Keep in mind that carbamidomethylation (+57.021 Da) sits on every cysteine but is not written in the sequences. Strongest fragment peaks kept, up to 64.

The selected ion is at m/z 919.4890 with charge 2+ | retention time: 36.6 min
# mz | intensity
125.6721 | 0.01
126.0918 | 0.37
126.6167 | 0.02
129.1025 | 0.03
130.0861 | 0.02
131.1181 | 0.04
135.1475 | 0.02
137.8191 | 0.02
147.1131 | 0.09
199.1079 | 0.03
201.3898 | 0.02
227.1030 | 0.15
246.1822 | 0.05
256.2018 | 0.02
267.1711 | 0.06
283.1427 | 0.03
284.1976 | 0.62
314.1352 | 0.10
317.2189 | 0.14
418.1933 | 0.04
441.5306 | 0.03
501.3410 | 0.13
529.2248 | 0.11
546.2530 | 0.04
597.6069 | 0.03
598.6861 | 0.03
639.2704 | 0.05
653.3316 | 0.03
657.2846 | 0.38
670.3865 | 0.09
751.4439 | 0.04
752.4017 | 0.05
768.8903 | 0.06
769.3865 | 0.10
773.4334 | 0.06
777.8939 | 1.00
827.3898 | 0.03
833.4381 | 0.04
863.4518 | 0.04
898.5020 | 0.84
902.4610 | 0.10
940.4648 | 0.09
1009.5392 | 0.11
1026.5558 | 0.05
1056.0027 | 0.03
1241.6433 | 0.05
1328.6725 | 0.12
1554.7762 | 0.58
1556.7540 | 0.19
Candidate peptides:
1. (+42.01)-LKPESSQQPGQDALAVK (confidence 0.95)
Mods: acetylation on the N-terminus
Molecular formula: C79H132N22O28
Matched intensity: 76%
From protein: E3 SUMO-protein ligase ZBED1 (ZBED1, O96006)
Position in protein: 97-113
Stretches of unproven order: L1-K2, P3-E4, S6-Q7, P9-D12, A13-L14
Interpreted peaks:
ion	m/z
y15++	777.8939
y9+	898.5020
b2+	284.1976
y15+	1554.7762
int. PESSQQ	657.2846
int. PE	227.1030
y3+	317.2189
y5+	501.3410
y13+	1328.6725
y10-NH3+	1009.5392
int. PESSQ	529.2248
int. PES	314.1352
y15-NH3++	769.3865
y1+	147.1131
y15-H2O++	768.8903
b2-NH3+	267.1711
y2+	246.1822
y12+	1241.6433
y10+	1026.5558
int. PE-CO	199.1079
int. QPG	283.1427
y1-H2O+	129.1025
y1-NH3+	130.0861
a2+	256.2018

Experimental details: This one is from Homo sapiens. The protease used was trypsin. The fragmentation method was HCD.